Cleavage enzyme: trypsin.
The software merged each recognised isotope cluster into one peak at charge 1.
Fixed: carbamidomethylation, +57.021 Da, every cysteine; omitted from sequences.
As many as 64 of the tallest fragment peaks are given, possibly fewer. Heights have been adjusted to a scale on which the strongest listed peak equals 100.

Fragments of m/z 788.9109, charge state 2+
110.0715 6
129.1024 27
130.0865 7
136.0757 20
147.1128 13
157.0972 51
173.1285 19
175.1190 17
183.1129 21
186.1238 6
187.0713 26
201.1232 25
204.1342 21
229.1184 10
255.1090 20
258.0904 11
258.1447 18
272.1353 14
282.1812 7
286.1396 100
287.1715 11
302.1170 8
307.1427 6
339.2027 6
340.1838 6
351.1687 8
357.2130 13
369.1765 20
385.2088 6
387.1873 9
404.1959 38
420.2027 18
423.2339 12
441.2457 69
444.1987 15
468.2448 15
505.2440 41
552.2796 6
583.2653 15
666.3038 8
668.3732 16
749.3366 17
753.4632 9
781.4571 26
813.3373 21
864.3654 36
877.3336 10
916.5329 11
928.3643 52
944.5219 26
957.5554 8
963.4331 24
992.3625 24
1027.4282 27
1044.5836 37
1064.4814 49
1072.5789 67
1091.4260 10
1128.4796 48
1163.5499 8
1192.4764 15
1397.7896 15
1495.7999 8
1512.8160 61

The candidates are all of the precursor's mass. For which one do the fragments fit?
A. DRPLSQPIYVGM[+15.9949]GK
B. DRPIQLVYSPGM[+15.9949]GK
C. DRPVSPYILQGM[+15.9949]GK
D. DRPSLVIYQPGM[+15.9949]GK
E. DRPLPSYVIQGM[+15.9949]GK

Answer: D

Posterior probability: 99%
Ions assigned: 129.1024 [y1-H2O]; 130.0865 [y1-NH3]; 136.0757 [immonium Y]; 147.1128 [y1]; 186.1238 [y2-H2O]; 204.1342 [y2]; 255.1090 [b2-NH3]; 272.1353 [b2]; 287.1715 [y3-CH4SO]; 302.1170 [PGM[+15.9949] internal]; 351.1687 [y3]; 441.2457 [y5-CH4SO]; 505.2440 [y5]; 552.2796 [b5-NH3]; 668.3732 [b6]; 753.4632 [a7]; 781.4571 [b7]; 944.5219 [b8]; 1044.5836 [a9]; 1072.5789 [b9]; 1397.7896 [y13-CH4SO]